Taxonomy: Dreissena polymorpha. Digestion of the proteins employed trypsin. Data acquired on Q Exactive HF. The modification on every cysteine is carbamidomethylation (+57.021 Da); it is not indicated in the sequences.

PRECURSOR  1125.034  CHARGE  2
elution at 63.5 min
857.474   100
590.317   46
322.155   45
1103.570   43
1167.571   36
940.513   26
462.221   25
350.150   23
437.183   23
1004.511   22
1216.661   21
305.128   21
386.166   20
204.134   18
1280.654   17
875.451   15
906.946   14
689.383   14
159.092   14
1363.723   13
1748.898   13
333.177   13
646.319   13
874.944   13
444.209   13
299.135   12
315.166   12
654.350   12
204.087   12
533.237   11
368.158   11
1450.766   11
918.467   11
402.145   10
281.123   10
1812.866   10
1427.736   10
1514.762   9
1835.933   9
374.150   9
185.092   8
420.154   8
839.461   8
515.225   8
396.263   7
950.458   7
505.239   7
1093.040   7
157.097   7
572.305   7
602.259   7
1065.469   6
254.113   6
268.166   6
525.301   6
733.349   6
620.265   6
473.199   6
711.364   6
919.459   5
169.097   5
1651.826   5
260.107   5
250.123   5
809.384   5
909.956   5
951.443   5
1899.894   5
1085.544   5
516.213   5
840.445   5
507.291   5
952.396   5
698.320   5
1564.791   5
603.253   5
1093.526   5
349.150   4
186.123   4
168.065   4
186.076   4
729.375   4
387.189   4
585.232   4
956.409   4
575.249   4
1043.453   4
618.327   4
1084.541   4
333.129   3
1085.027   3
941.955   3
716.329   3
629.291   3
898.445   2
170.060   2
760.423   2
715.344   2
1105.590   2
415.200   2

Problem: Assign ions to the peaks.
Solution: 204.134 = y2, 333.177 = y3, 462.221 = y4, 590.317 = y5, 689.383 = y6, 760.423 = y7, 857.474 = y8, 1004.511 = y9, 1167.571 = y10, 1280.654 = y11, 1427.736 = y12, 1514.762 = y13, 1812.866 = y16, 906.946 = y16²⁺, 1899.894 = y17, 950.458 = y17²⁺, 350.150 = b2, 437.183 = b3, 186.123 = y2-H2O, 315.166 = y3-H2O, 444.209 = y4-H2O, 572.305 = y5-H2O, 839.461 = y8-H2O, 840.445 = y8-NH3, 940.513 = y9-CH4SO, 1103.570 = y10-CH4SO, 1216.661 = y11-CH4SO, 1363.723 = y12-CH4SO, 1450.766 = y13-CH4SO, 1651.826 = y15-CH4SO, 1748.898 = y16-CH4SO, 874.944 = y16-CH4SO²⁺, 898.445 = y16-NH3²⁺, 918.467 = y17-CH4SO²⁺, 941.955 = y17-NH3²⁺, 603.253 = b5-H2O, 952.396 = b8-NH3, 1065.469 = b9-NH3, 1043.453 = b18-NH3²⁺, 322.155 = a2, 1093.040 = parent-CH4SO²⁺, 157.097 = internal SP-CO, 169.097 = internal PA, 185.092 = internal SP, 268.166 = internal PAV, 281.123 = internal PSN-H2O, 299.135 = internal PSN, 349.150 = internal NSF, 386.166 = internal SPSN, 387.189 = internal KEE, 396.263 = internal PAVK, 415.200 = internal M[+15.9949]PAV, 525.301 = internal PAVKE, 533.237 = internal PSNSF, 646.319 = internal PSNSFI, 654.350 = internal PAVKEE, 159.092 = Imm-W, 875.451 = y16-CH4SO²⁺ iso1

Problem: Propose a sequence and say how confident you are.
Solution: WYSPSNSFIYM[+15.9949]PAVKEEGK
Est. probability: 0.99

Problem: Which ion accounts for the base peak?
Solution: The ion observed at m/z 857.474 is y8. It represents the last 8 residues (PAVKEEGK), charge 1+.

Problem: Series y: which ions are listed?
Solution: y2, y3, y4, y5, y6, y7, y8, y9, y10, y11, y12, y13, y16 and y17.